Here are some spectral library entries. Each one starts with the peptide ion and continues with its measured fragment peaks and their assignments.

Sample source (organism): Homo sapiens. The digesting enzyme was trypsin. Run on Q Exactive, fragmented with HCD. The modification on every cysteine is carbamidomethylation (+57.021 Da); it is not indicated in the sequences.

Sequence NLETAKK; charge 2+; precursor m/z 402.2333
<pre>
(110.071, 4%)
(116.070, 7%)
(129.102, 100%) (y1-H2O)
(130.086, 11%) (y1-NH3)
(137.374, 4%)
(141.102, 9%)
(147.112, 23%) (y1)
(155.117, 16%)
(175.118, 47%)
(183.112, 13%)
(200.139, 86%) (a2)
(201.122, 12%)
(211.106, 5%) (b2-NH3)
(213.088, 6%)
(225.844, 23%)
(228.134, 16%) (b2)
(229.115, 9%)
(243.135, 6%) (LE internal)
(269.123, 8%)
(275.208, 8%) (y2)
(287.135, 8%)
(308.896, 4%)
(323.119, 4%)
(344.418, 5%)
(346.247, 6%) (y3)
(350.206, 6%)
(356.661, 4%)
(357.174, 5%) (b3)
(379.719, 5%)
(393.719, 19%) (prec-NH3(2+))
(447.291, 19%) (y4)
(558.321, 16%) (y5-H2O)
(576.335, 47%) (y5)
(689.400, 6%)
(699.401, 10%)
</pre>
Conf.: probable

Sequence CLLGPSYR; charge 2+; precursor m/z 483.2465
<pre>
(110.071, 12%)
(115.086, 5%)
(116.070, 4%)
(120.081, 37%)
(127.087, 7%) (GP-CO internal)
(129.102, 55%)
(130.086, 5%)
(133.043, 25%) (a1)
(136.076, 14%) (Imm-Y)
(147.113, 6%)
(155.081, 6%) (GP internal)
(155.118, 11%)
(158.092, 7%) (y1-NH3)
(159.092, 7%)
(161.038, 10%)
(173.128, 5%)
(175.119, 24%) (y1)
(183.113, 7%)
(201.105, 7%)
(229.100, 10%)
(240.134, 15%)
(246.127, 100%) (a2)
(274.122, 38%) (b2)
(345.225, 14%)
(387.207, 13%) (b3)
(467.219, 4%)
(474.238, 6%) (prec-H2O(2+))
(475.250, 4%)
(492.293, 14%)
(522.267, 19%) (y4)
(525.277, 5%)
(553.258, 5%)
(555.263, 6%)
(562.262, 6%) (y5-NH3)
(579.288, 58%) (y5)
(589.279, 5%)
(597.781, 10%)
(606.336, 9%)
(692.372, 73%) (y6)
(717.360, 4%)
</pre>
Conf.: secure

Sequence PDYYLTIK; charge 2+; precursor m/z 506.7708
<pre>
(129.102, 39%) (y1-H2O)
(130.086, 45%) (y1-NH3)
(136.075, 100%) (Imm-Y)
(141.102, 11%)
(147.113, 66%) (y1)
(185.092, 53%) (a2)
(187.144, 17%) (LT-CO internal)
(197.128, 6%) (LT-H2O internal)
(201.123, 69%)
(213.087, 95%) (b2)
(215.139, 12%) (LT internal)
(229.118, 14%)
(249.159, 11%) (YL-CO internal)
(251.102, 31%) (DY-CO internal)
(260.196, 19%) (y2)
(277.155, 10%) (YL internal)
(279.097, 27%) (DY internal)
(294.147, 8%)
(299.138, 20%) (YY-CO internal)
(327.133, 15%) (YY internal)
(360.191, 14%) (YLT-H2O internal)
(361.244, 23%) (y3)
(376.149, 31%) (b3)
(378.203, 7%) (YLT internal)
(442.160, 18%) (DYY internal)
(474.328, 14%) (y4)
(497.765, 11%) (prec-H2O(2+))
(498.738, 16%)
(511.217, 11%) (a4)
(523.254, 7%)
(539.213, 12%) (b4)
(637.391, 18%) (y5)
(638.280, 8%)
(652.294, 6%) (b5)
(685.322, 9%)
(722.368, 8%)
(735.333, 10%) (b6-H2O)
(786.369, 32%)
(800.454, 46%) (y6)
(915.481, 56%) (y7)
</pre>
Conf.: secure

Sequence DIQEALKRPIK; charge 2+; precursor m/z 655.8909
<pre>
(110.071, 24%)
(112.087, 8%) (Imm-R-NH3)
(115.086, 13%)
(120.081, 12%)
(129.066, 7%)
(129.102, 45%) (y1-H2O)
(130.086, 12%) (y1-NH3)
(136.076, 14%)
(147.113, 15%) (y1)
(156.101, 10%)
(175.119, 14%)
(183.149, 10%)
(198.123, 8%)
(201.123, 100%) (a2)
(215.139, 9%)
(226.118, 46%)
(229.118, 16%) (b2)
(258.108, 13%) (QE internal)
(339.202, 23%)
(357.176, 9%) (b3)
(357.249, 12%) (y3)
(410.238, 11%)
(486.215, 7%) (b4)
(513.352, 16%) (y4)
(532.833, 8%) (y9-H2O(2+))
(533.326, 16%) (y9-NH3(2+))
(541.838, 10%) (y9(2+))
(557.314, 14%)
(591.845, 9%)
(598.377, 9%) (y10(2+))
(628.388, 10%)
(641.448, 15%) (y5)
(647.385, 12%) (prec-NH3(2+))
(651.009, 17%)
(651.342, 14%)
(754.529, 15%) (y6)
(825.566, 28%) (y7)
(863.952, 9%)
(954.605, 32%) (y8)
(1082.667, 17%) (y9)
</pre>
Conf.: secure